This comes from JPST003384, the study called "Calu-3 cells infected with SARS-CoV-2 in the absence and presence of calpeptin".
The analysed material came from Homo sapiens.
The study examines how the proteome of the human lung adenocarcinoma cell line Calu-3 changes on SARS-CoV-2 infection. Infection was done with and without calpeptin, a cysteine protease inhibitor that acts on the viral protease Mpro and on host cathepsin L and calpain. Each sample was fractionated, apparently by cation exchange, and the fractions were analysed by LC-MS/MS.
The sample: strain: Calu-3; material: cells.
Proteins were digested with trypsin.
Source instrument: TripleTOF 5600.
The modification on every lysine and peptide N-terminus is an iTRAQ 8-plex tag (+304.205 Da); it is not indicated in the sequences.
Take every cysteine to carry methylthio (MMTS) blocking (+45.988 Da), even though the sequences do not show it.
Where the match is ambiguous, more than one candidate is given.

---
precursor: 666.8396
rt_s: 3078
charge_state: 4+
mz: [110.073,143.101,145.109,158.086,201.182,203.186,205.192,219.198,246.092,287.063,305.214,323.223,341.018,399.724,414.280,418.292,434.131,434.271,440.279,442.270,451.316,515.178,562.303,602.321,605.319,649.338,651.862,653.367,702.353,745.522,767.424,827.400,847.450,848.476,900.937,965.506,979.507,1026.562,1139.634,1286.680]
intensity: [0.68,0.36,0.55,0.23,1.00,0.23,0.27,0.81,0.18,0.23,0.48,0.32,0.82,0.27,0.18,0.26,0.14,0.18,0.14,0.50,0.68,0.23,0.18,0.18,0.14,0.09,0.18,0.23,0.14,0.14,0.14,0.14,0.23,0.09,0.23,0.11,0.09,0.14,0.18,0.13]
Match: HLNEIDLFHCIDPNDSK (prob. 0.99)
Molecular formula: C102[13C]14H182N30[15N]2O35S2
Error: -0.2 ppm
Explained intensity: 37%
Protein match: Prostaglandin E synthase 3 (PTGES3, Q15185)
Species: Homo sapiens
Precursor neutral mass: 2663.329 Da
Stretches of unproven order: L2-E4, I5-D6, H9-I11, D15-S16
Explained peaks: H immonium 110.073, intact tag 305.214, b4 2+ 399.724, a1 414.280, int(FHC) 434.131, b1 442.270, y1 451.316, y3 653.367, y4 767.424, y5-NH3 847.450, b12 2+ 900.937, y6 979.507, b6 1026.562, b7 1139.634, b8 1286.680